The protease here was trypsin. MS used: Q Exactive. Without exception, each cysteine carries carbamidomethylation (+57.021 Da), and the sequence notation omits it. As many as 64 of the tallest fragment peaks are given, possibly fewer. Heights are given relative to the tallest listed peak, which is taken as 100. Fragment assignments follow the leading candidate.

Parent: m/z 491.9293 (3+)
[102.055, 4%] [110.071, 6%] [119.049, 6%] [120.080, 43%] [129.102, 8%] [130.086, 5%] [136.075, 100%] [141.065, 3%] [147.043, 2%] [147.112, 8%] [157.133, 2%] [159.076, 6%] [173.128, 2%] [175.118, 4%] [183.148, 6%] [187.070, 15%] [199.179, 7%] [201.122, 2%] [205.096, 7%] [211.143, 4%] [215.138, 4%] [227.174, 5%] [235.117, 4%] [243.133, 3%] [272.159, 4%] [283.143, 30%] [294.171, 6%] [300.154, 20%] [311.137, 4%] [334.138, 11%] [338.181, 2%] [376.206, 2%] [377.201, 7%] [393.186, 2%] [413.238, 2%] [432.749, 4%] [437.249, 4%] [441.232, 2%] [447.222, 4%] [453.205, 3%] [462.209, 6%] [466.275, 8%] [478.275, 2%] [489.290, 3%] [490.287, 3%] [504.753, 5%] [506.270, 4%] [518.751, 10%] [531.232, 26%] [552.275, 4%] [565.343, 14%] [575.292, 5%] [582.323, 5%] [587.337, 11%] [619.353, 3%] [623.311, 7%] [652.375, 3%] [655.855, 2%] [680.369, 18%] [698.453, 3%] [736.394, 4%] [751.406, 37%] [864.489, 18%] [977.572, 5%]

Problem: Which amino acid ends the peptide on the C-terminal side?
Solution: K (lysine).

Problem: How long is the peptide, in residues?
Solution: 12 residues long.

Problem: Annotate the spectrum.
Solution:
- imm(E), 102.055
- imm(F), 120.080
- y1-H2O, 129.102
- y1-NH3, 130.086
- imm(Y), 136.075
- y1, 147.112
- internal GE-CO, 159.076
- internal GE, 187.070
- internal LL-CO, 199.179
- internal FG, 205.096
- internal EL-CO, 215.138
- internal LL, 227.174
- internal EL, 243.133
- a2, 283.143
- internal GEL, 300.154
- b2, 311.137
- internal FGE, 334.138
- y6++, 376.206
- internal GELL, 413.238
- y7++, 432.749
- internal FGEL, 447.222
- y3, 466.275
- y8++, 489.290
- y4, 565.343
- y10++, 582.323
- y11++, 655.855
- y5, 680.369
- y6, 751.406
- y7, 864.489
- y8, 977.572

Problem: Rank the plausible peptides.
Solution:
- YFGELLADVYRK, secure
Likely also present: CRVDPHTGLLLLPITEK (4+), giving y3 377.201, y4 490.287, b4 531.232, y5 587.337